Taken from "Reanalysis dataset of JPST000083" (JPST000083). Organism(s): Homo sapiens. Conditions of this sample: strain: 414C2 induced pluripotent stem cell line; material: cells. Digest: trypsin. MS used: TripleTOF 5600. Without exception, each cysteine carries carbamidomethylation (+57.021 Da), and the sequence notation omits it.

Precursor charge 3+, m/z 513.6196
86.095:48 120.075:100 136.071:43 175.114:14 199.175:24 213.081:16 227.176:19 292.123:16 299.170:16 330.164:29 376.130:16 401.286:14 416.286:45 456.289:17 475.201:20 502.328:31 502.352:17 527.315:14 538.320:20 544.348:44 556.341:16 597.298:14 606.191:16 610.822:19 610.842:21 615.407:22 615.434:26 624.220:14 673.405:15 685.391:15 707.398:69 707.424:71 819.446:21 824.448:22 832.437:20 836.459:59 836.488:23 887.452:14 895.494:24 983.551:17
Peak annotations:
86.095 Imm-L/I
227.176 b2
299.170 int QGL
330.164 int LDT
416.286 y4
527.315 y5-NH3
538.320 b5-H2O
544.348 y5
556.341 b5
685.391 b6-H2O
707.398 y6
832.437 b7
836.459 y7
Likeliest peptide: LLLDTFEYQGLVK
P(correct): 0.99
Modifications: none
Theoretical neutral mass: 1537.8392 Da
Precursor mass error: -1.4 ppm
Matched intensity: 38%
Bonds covered: 6 of 12
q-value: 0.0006
Neutral mass: 1537.837 Da